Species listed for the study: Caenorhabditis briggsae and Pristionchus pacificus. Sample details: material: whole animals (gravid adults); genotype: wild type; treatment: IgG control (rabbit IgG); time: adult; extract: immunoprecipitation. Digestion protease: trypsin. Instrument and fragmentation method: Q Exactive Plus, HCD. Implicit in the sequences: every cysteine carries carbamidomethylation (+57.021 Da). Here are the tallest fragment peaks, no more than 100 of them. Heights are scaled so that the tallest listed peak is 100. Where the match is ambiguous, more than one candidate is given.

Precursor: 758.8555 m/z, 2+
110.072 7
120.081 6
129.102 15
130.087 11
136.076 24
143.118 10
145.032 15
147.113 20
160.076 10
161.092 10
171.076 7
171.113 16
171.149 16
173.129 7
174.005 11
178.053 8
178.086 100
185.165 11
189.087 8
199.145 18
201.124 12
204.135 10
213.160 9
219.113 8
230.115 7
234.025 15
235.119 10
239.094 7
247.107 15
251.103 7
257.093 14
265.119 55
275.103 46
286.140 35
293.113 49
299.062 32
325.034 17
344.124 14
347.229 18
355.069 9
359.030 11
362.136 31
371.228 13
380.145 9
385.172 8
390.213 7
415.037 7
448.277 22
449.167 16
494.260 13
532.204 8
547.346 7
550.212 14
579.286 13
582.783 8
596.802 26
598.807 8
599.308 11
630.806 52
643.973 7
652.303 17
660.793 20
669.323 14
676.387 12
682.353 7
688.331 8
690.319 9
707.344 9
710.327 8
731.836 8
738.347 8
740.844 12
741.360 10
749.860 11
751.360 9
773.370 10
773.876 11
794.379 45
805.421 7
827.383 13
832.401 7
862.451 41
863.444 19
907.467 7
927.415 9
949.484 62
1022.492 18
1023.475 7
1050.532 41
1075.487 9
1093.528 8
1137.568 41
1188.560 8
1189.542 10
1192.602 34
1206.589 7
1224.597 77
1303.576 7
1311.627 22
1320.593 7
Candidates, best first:
1) [Acetyl]-YSSSTSGEEVTSLK 75%
Observed mass: 1515.696 Da
Assigned peaks: 147.113 [y1], 347.229 [y3], 448.277 [y4], 547.346 [y5], 676.387 [y6], 862.451 [y8], 949.484 [y9], 1050.532 [y10], 1137.568 [y11], 1224.597 [y12], 1311.627 [y13], 293.113 [b2], 380.145 [b3], 129.102 [y1-H2O], 130.087 [y1-NH3], 1206.589 [y12-H2O], 275.103 [b2-H2O], 362.136 [b3-H2O], 449.167 [b4-H2O], 550.212 [b5-H2O], 178.086 [a1], 265.119 [a2], 161.092 [int. ST-CO], 171.076 [int. ST-H2O], 173.129 [int. VT-CO], 189.087 [int. ST], 201.124 [int. VT], 136.076 [imm. Y]